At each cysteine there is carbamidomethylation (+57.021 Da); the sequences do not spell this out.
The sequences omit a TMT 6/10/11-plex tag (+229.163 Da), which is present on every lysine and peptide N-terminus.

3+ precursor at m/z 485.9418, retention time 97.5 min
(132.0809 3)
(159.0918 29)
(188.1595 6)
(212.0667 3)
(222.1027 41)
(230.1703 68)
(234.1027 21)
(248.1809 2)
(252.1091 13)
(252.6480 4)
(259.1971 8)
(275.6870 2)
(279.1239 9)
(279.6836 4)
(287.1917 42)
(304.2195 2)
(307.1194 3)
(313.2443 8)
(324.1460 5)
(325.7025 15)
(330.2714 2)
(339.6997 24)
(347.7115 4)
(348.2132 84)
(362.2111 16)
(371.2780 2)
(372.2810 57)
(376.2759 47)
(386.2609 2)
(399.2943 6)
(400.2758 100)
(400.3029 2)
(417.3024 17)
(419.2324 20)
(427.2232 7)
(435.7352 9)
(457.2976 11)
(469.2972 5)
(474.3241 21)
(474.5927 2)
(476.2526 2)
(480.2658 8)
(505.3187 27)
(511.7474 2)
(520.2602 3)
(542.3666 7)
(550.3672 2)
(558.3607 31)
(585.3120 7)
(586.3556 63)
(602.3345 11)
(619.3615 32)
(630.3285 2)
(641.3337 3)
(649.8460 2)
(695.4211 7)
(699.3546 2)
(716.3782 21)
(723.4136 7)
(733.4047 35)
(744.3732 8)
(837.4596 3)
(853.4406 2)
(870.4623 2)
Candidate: GIWHNNEK, high, 99%
Modifications: only the fixed ones
Mass error: -0.0 ppm
Bond coverage: 7 of 7
From protein: Creatine kinase U-type, mitochondrial (CKMT1A, P12532)
Organism: Homo sapiens
Explained peaks: 159.0918 is imm(W); 230.1703 is cleaved tag; 252.1091 is internal HN; 259.1971 is a1; 287.1917 is b1; 324.1460 is internal WH; 362.2111 is b4^2; 372.2810 is a2; 376.2759 is y1; 400.2758 is b2; 419.2324 is b5^2; 427.2232 is y5-17^2; 435.7352 is y5^2; 476.2526 is b6^2; 480.2658 is p-17^3; 505.3187 is y2; 520.2602 is y6-17^2; 558.3607 is a3; 585.3120 is y7^2; 586.3556 is b3; 602.3345 is y3-17; 619.3615 is y3; 695.4211 is a4; 716.3782 is y4-17; 723.4136 is b4; 733.4047 is y4; 837.4596 is b5; 853.4406 is y5-17; 870.4623 is y5

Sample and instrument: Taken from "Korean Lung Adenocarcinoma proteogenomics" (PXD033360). Taxon: Homo sapiens. Conditions of this sample: material: lung tissue; clinical group: never-smoker lung adenocarcinoma without EGFR or ALK alteration; extract: tryptic peptides, high-pH reversed-phase fraction, global proteome; fraction: 8. The protein sample was treated with trypsin for digestion. Acquisition details: instrument Q Exactive, fragmentation HCD.